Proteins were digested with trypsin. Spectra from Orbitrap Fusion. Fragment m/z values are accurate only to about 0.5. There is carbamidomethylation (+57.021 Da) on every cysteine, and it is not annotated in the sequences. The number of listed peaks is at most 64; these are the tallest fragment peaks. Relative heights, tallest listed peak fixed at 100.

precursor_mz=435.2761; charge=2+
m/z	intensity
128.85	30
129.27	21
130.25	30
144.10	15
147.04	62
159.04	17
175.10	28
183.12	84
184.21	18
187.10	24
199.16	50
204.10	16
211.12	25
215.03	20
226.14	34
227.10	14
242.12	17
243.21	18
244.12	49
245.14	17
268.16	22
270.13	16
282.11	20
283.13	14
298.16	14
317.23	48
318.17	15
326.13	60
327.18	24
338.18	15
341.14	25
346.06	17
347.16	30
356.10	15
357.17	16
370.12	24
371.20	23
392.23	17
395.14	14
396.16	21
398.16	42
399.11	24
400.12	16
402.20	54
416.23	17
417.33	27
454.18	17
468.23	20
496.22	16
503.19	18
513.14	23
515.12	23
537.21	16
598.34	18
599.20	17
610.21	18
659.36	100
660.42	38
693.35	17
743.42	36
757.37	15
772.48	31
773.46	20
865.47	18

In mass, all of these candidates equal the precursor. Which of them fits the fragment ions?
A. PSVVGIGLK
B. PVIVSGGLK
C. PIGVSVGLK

PIGVSVGLK, labeled C.

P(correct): 99%
Matched peaks: {"147.04": "y1", "183.12": "a2", "211.12": "b2", "242.12": "y2-H2O", "268.16": "b3", "317.23": "y3", "416.23": "y4", "454.18": "b5", "503.19": "y5", "659.36": "y7", "660.42": "y7 13C", "772.48": "y8"}